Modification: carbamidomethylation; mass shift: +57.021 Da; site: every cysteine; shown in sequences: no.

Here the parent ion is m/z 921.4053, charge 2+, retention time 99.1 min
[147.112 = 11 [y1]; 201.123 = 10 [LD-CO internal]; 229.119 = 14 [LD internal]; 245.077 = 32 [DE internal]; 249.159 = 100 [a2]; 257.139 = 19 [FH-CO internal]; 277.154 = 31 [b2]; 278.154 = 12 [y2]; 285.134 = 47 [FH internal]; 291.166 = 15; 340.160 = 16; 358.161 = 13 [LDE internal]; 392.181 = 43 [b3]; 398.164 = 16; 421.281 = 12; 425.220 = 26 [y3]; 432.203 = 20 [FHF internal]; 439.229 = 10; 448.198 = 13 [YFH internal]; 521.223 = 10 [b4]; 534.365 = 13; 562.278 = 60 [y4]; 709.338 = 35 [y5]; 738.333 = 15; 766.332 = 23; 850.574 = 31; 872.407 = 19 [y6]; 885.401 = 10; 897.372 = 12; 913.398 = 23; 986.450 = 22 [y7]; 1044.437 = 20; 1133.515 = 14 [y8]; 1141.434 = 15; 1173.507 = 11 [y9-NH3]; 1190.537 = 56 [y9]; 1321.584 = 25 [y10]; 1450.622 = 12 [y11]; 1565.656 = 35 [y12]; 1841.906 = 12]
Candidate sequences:
  YLDEMGFNYFHFMK | firm
Modified residues: none
Elemental formula: C88H116N18O22S2
Calculated monoisotopic mass: 1840.7953 Da
Bonds covered: 12 of 13
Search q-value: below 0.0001
Protein match: EF-hand domain-containing protein (g.40042, A0A1B6FG69)
Observed mass: 1840.796 Da
Residues the ladder does not order: Y1-L2

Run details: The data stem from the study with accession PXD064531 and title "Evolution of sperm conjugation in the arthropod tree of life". Conditions of this sample: organism: Cuerna striata; material: spermatostyles (pooled from several males); extract: SDS-PAGE gel slice, in-gel tryptic digest; fraction: gel slice 3. Digestion protease: trypsin. MS used: Orbitrap Fusion Lumos.